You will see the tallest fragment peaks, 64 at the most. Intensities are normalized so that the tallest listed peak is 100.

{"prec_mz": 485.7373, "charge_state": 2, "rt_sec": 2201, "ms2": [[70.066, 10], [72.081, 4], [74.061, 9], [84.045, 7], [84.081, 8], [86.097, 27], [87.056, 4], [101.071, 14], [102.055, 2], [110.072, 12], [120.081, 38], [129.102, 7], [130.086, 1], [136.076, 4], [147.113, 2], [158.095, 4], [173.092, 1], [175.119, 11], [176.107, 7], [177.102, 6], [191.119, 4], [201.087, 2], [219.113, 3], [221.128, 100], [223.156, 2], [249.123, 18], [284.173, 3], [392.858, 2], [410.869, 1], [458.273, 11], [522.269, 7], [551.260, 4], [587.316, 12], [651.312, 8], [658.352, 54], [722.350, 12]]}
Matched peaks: 175.119 is y1 +R | 522.269 is y4 +SIM(+15.99) | 651.312 is y5 +E | 722.350 is y6 +A | 249.123 is b2 +TF | 158.095 is y1-NH3 | 458.273 is y4-CH4SO | 587.316 is y5-CH4SO | 658.352 is y6-CH4SO | 74.061 is a1 | 221.128 is a2 | 173.092 is int. AE-CO | 191.119 is int. FA-CO | 201.087 is int. AE | 219.113 is int. FA | 84.045 is imm E-H2O | 86.097 is imm L/I | 102.055 is imm E | 120.081 is imm F
Best match: TFAESIM(+15.99)R [0.99]
Mods: oxidation on M7
Calculated monoisotopic mass: 969.4590 Da
Mass error: +1.1 ppm
Bonds covered: 4 of 7

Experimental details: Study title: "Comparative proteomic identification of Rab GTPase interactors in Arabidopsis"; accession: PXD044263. The sample was sourced from Arabidopsis thaliana. Recorded for this sample: strain: Col-0; material: roots; treatment: naphthyl acetic acid; dose: 5 µM; time: 3 days after treatment (17 days growth); medium: 0.3x Murashige and Skoog, 1% sucrose, liquid; extract: anti-GFP co-immunoprecipitation of crosslinked microsomes. Protease for the digest: trypsin. Spectra from Q Exactive.